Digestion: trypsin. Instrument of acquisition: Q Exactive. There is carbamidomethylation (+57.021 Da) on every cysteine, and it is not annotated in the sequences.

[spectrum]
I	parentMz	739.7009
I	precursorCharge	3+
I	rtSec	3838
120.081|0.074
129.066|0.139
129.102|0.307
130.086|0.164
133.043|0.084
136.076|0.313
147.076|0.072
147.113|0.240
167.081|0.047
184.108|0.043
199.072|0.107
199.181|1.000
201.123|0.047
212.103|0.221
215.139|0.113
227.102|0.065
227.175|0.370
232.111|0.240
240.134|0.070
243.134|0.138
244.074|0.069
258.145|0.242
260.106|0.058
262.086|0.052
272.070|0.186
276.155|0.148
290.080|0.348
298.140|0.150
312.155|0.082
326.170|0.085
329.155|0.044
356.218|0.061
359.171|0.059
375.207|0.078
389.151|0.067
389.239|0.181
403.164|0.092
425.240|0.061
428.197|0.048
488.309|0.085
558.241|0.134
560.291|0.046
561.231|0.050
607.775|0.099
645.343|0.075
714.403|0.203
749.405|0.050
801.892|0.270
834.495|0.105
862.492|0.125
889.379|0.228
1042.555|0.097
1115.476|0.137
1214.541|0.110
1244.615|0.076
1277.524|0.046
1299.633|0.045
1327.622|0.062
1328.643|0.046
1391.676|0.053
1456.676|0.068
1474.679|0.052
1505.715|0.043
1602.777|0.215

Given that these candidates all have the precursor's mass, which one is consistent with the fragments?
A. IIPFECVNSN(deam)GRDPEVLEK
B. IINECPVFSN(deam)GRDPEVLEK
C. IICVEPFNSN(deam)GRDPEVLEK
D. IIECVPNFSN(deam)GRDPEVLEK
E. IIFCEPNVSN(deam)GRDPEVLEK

Choice D (IIECVPNFSN(deam)GRDPEVLEK). Matched b and y ions stand at 8 for A, 9 for B, 11 for C, 13 for D and 8 for E.

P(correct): 95%
Interpreted peaks: 147.113 (y1 +K) | 276.155 (y2 +E) | 389.239 (y3 +L) | 488.309 (y4 +V) | 714.403 (y6 +PE) | 1042.555 (y9 +GRD) | 1244.615 (y11 +SN(deam)) | 1391.676 (y12 +F) | 1505.715 (y13 +N) | 1602.777 (y14 +P) | 801.892 (y14++) | 227.175 (b2 +II) | 356.218 (b3 +E) | 129.102 (y1-H2O) | 130.086 (y1-NH3) | 258.145 (y2-H2O) | 1214.541 (b11-H2O) | 199.181 (a2) | 184.108 (int. PN-CO) | 212.103 (int. PN) | 215.139 (int. IE-CO) | 227.102 (int. PE) | 232.111 (int. CV-CO) | 243.134 (int. IE) | 260.106 (int. CV) | 262.086 (int. EC-CO) | 272.070 (int. EC-H2O) | 290.080 (int. EC) | 326.170 (int. PEV) | 329.155 (int. N(deam)GR) | 359.171 (int. PNF) | 389.151 (int. ECV) | 403.164 (int. IEC) | 561.231 (int. PNFSN(deam)) | 120.081 (F immonium) | 133.043 (C(cam) immonium)